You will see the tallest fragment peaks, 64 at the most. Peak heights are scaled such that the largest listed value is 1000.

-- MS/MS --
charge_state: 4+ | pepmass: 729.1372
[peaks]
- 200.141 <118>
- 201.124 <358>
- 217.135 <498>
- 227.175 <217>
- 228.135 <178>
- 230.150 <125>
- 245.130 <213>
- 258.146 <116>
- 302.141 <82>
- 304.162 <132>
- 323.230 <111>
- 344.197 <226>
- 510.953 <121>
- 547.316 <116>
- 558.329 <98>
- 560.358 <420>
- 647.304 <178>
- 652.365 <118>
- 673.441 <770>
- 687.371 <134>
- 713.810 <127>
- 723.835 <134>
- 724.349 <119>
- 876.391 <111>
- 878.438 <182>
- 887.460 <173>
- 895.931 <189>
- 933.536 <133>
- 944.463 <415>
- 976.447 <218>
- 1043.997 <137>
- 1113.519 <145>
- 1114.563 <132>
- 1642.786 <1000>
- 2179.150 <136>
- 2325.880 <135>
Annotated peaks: y2 (304.162), FPV internal (344.197), PVLHL internal (560.358), y5 (647.304), PVLHLI internal (673.441), y11^2 (723.835), y22^3 (887.460), y8 (976.447), y9 (1113.519), y13 (1642.786)
Interpretation: GVPVLHLIPTPFPVFWHTLDDVEER
Posterior probability: 0.90
Modified residues: none; Formula: C139H205N33O36; Error: -1.0 ppm; Intensity explained: 43%; Protein's organism: Danio rerio; Order taken from the database: G1-P3, V4-F12, P13-V14, F15-W16, T18-D20, D21-E23, E24-R25

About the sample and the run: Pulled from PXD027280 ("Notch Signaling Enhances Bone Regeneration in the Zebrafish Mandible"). In terms of species, the sample is from Danio rerio. The sample: material: regenerating mandible tissue. Peptides were produced with trypsin as the protease. Measurements were performed with Q Exactive HF as the instrument. Peaks come from MaxQuant's processed lists, in which most multiply charged fragments are given as 1+.